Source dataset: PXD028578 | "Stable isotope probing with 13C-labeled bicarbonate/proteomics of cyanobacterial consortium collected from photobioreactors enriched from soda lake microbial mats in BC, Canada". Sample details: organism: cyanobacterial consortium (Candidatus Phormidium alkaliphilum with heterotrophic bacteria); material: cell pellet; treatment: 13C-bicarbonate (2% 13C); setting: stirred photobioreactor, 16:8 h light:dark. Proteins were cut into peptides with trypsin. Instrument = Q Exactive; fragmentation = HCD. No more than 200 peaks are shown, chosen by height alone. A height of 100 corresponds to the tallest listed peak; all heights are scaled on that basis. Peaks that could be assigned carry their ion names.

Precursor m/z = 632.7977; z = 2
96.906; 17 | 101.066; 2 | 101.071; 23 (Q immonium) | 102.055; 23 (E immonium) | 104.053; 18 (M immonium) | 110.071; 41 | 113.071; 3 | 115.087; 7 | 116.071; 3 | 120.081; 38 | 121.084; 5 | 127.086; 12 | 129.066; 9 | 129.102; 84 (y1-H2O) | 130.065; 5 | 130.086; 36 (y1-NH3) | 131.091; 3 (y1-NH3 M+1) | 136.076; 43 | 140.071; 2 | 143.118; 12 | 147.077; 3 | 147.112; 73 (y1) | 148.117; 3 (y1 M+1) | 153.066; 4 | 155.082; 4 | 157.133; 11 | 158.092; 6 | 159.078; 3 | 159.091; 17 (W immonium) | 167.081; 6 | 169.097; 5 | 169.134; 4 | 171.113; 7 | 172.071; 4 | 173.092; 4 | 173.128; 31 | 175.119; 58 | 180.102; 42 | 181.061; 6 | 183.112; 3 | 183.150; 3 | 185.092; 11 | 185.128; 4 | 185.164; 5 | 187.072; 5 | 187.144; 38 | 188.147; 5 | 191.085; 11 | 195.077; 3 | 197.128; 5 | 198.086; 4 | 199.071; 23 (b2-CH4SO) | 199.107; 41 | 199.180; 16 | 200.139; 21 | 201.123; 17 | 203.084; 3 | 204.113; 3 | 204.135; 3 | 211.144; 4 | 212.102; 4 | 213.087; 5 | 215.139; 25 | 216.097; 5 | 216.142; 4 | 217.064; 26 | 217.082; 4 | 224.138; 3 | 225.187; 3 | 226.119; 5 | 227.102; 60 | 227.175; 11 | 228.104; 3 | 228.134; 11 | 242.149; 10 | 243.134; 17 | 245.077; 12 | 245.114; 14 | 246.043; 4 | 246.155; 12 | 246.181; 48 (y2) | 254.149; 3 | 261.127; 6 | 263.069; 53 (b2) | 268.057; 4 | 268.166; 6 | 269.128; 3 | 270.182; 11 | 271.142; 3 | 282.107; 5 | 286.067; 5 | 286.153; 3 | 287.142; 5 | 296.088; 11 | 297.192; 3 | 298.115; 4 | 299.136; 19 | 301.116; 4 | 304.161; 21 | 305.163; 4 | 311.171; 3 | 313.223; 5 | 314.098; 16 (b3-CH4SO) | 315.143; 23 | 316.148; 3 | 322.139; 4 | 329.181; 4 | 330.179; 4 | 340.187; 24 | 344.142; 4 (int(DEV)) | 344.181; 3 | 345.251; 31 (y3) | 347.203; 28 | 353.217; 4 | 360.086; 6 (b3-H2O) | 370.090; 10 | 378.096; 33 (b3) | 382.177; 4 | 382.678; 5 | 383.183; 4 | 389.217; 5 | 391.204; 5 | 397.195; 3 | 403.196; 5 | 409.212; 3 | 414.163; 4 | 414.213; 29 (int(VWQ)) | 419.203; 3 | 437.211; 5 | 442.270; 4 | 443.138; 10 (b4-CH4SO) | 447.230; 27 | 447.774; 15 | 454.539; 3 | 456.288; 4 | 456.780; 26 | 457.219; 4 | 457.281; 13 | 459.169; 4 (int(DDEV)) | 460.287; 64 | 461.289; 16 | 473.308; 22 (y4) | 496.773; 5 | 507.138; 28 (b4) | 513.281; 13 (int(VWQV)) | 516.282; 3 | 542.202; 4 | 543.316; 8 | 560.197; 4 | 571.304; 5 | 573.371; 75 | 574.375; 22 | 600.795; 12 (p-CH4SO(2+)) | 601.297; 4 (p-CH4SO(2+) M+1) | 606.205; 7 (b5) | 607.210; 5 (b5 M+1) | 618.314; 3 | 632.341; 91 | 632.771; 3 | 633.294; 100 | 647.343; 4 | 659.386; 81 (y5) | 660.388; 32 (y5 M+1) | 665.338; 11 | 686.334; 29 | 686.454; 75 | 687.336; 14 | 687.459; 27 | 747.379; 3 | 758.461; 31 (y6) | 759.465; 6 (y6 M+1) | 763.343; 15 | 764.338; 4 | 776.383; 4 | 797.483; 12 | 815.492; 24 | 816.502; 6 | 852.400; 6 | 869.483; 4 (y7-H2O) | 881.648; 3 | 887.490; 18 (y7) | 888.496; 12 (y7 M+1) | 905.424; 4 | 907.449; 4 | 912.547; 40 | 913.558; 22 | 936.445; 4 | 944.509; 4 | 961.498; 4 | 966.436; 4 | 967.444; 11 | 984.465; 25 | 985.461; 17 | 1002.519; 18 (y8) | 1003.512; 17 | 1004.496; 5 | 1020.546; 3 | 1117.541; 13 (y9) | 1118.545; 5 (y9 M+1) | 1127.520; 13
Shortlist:
1. M[Oxidation]DDEVWQVVK (99%)
PTMs: oxidation on M1 | Formula: C55H85N13O19S | Intensity explained: 29% | Cleavages seen: 9 of 9 | Neutral mass: 1263.581 Da | Stretches of unproven order: none